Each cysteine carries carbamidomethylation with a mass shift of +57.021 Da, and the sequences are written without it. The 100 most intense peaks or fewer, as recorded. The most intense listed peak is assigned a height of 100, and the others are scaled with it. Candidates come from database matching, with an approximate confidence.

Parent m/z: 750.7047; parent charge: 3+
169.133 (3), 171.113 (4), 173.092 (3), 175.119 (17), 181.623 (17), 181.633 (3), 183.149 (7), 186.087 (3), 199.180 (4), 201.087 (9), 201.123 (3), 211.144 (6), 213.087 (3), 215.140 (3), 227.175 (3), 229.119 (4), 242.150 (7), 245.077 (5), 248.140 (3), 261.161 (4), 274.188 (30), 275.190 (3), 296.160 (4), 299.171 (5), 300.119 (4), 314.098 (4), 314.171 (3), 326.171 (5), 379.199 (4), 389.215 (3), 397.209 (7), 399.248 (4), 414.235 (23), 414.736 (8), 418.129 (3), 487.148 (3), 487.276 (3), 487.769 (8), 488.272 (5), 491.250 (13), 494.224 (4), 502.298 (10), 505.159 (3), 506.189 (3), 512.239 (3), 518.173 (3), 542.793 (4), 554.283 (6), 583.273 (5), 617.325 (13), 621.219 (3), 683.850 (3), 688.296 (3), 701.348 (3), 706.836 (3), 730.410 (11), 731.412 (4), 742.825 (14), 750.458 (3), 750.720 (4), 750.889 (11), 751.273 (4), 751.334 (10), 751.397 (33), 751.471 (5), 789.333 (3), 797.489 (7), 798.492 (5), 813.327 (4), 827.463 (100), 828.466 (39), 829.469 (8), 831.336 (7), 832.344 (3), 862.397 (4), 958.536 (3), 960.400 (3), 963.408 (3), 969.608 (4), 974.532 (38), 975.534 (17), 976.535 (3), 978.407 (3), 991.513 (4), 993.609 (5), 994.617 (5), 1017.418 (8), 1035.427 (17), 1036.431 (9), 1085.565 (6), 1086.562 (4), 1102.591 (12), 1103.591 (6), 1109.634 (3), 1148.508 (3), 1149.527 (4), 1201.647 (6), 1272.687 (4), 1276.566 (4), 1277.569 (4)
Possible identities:
#1 EALTDADDFGLQFPIDLDVR | 0.99
Modified residues: none; Explained intensity: 68%; Bonds covered: 14 of 19; Source protein: Phospholipid scramblase (Plscr3, G3GY88); Taxon: Cricetulus griseus
Peak assignments: 171.113 -> internal GL, 173.092 -> a(2), 175.119 -> y(1), 183.149 -> internal PI-CO, 201.087 -> b(2), 201.123 -> internal ID-CO, 211.144 -> internal PI, 215.140 -> internal LT, 229.119 -> internal ID, 242.150 -> internal LQ, 274.188 -> y(2), 275.190 -> y(2) M+1, 296.160 -> b(3)-H2O, 299.171 -> internal GLQ, 314.171 -> b(3), 326.171 -> internal PID, 389.215 -> y(3), 397.209 -> b(4)-H2O, 414.235 -> y(7)++, 414.736 -> y(7)++ M+1, 487.769 -> y(8)++, 488.272 -> y(8)++ M+1, 502.298 -> y(4), 512.239 -> b(5)-H2O, 542.793 -> y(9)-H2O++, 554.283 -> internal PIDLD, 583.273 -> b(6)-H2O, 617.325 -> y(5), 730.410 -> y(6), 731.412 -> y(6) M+1, 813.327 -> b(8)-H2O, 827.463 -> y(7), 828.466 -> y(7) M+1, 829.469 -> y(7) M+2, 831.336 -> b(8), 832.344 -> b(8) M+1, 960.400 -> b(9)-H2O, 974.532 -> y(8), 975.534 -> y(8) M+1, 976.535 -> y(8) M+2, 978.407 -> b(9), 1017.418 -> b(10)-H2O, 1035.427 -> b(10), 1036.431 -> b(10) M+1, 1085.565 -> y(9)-NH3, 1086.562 -> y(9)-NH3 M+1, 1102.591 -> y(9), 1103.591 -> y(9) M+1, 1148.508 -> b(11), 1272.687 -> y(11), 1276.566 -> b(12), 1277.569 -> b(12) M+1

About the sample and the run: Source species: Cricetulus griseus. The sample: strain: CHO-K1GS (non-antibody producing); material: cell pellet; medium: CD FortiCHO with 4 mM L-glutamine; treatment: cycloheximide before harvest; dose: 100 µg/ml for 5 min; time: 96 h (exponential phase). Enzymatic digestion was performed using trypsin. Recorded with HCD fragmentation (instrument: Orbitrap Eclipse).